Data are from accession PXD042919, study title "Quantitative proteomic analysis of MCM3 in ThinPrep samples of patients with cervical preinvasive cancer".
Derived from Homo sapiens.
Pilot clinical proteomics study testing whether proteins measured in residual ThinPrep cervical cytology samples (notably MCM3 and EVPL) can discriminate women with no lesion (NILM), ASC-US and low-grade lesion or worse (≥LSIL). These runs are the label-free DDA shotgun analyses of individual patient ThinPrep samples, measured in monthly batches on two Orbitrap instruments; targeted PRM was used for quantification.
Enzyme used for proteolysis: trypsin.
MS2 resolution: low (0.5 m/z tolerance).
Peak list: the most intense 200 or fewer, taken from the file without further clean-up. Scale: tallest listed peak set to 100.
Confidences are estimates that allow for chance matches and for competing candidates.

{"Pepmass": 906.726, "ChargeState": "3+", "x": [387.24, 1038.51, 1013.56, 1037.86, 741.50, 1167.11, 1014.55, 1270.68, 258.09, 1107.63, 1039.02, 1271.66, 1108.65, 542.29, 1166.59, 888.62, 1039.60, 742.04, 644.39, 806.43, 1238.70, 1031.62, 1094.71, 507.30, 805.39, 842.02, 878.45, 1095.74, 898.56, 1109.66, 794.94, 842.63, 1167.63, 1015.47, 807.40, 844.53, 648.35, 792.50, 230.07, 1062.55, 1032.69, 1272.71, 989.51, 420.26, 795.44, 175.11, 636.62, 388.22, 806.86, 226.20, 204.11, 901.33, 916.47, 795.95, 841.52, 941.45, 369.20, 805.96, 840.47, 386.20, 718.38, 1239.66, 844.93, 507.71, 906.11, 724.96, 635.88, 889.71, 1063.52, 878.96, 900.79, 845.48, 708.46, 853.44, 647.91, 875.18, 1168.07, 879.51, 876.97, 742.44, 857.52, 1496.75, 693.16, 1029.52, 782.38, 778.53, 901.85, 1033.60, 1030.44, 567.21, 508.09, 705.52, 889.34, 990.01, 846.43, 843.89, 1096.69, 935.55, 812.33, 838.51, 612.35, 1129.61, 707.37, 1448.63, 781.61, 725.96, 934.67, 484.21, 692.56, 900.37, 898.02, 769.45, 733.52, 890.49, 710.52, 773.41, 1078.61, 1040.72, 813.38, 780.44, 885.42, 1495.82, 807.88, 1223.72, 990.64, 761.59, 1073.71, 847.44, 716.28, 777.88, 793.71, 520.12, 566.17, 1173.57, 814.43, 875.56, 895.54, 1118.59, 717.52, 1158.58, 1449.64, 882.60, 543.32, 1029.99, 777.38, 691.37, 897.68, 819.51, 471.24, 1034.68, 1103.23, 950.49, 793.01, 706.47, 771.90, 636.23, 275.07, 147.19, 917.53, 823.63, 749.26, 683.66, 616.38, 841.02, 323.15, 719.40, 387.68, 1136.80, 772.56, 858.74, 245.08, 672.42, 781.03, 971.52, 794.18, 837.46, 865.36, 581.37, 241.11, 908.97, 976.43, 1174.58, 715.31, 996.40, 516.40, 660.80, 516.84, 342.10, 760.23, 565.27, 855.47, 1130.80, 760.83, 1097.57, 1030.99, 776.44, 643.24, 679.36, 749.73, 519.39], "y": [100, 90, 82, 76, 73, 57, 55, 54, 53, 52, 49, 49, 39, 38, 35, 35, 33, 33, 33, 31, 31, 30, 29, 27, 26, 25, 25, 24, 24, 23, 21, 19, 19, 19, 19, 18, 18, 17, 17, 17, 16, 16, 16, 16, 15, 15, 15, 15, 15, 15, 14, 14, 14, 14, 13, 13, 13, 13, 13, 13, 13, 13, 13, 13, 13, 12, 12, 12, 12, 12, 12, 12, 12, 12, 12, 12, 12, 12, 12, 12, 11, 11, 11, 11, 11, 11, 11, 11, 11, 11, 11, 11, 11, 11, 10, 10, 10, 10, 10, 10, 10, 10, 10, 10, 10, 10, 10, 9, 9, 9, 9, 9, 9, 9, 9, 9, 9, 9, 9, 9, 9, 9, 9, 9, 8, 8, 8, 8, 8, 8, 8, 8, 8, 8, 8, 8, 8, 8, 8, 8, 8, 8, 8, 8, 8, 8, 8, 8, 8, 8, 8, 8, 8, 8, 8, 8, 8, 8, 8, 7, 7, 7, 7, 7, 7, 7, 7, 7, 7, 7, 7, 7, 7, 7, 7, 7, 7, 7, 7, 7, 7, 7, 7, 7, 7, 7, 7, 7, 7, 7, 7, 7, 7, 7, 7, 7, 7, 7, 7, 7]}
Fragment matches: {"147.19": "y1", "691.37": "y5", "819.51": "y6", "916.47": "y7", "1013.56": "y8", "1173.57": "y9", "1270.68": "y10", "1495.82": "y12", "989.51": "y16²⁺", "1037.86": "y17²⁺", "1166.59": "y19²⁺", "258.09": "b2", "387.24": "b3", "484.21": "b4", "644.39": "b5", "741.50": "b6", "838.51": "b7", "935.55": "b8", "1223.72": "b10", "612.35": "b10²⁺", "1448.63": "b12", "724.96": "b12²⁺", "773.41": "b13²⁺", "950.49": "b16²⁺", "1078.61": "b18²⁺", "898.56": "y7-H2O", "369.20": "b3-H2O", "1174.58": "y9 iso1", "1271.66": "y10 iso1", "1449.64": "b12 iso1"}
Putative IDs:
1. C(+57.02)PEPC(+57.02)PPPKC(+57.02)PQPC(+57.02)PPQQC(+57.02)QQK 0.99
Modifications: carbamidomethylation on C1, carbamidomethylation on C5, carbamidomethylation on C10, carbamidomethylation on C14 and carbamidomethylation on C19
Formula: C112H176N34O35S5
Order not shown by the fragments: C1-P2, K9-C10, P11-Q12, C19-Q21